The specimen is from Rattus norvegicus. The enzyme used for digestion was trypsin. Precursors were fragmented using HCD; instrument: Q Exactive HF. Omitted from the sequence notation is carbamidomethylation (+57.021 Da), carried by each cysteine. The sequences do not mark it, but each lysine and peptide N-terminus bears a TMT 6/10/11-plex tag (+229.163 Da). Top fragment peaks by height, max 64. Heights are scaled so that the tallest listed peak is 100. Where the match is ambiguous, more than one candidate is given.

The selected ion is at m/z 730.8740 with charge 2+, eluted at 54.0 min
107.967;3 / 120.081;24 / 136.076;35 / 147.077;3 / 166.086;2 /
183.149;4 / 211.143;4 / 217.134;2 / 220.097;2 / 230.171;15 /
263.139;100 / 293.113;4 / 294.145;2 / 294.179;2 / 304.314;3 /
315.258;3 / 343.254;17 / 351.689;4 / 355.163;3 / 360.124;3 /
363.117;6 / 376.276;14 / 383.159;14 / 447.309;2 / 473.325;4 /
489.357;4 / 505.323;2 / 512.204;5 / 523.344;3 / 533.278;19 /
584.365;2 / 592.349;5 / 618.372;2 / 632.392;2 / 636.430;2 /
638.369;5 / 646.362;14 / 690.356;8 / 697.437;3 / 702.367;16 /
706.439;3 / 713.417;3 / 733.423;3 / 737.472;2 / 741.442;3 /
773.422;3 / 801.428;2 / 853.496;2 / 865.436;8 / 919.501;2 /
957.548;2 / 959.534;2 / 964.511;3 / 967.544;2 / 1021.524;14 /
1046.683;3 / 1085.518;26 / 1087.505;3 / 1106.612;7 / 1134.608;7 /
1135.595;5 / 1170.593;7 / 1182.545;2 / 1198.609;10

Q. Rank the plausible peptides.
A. LPM[Oxidation]DYYGIPF [85%]; LP[Oxidation]MDYYGIPF [15%]

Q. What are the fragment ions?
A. imm(F) (120.081) | imm(Y) (136.076) | y1 (166.086) | int IP-CO (183.149) | int IP (211.143) | whole tag (230.171) | y2 (263.139) | a1 (315.258) | b1 (343.254) | int PM[Oxidation]D (360.124) | b3-CH4SO (523.344) | b4-CH4SO (638.369) | b4 (702.367) | b5 (865.436) | b7-CH4SO (1021.524) | b7 (1085.518) | b8-CH4SO (1134.608) | b8 (1198.609)

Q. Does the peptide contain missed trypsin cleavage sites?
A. No, none.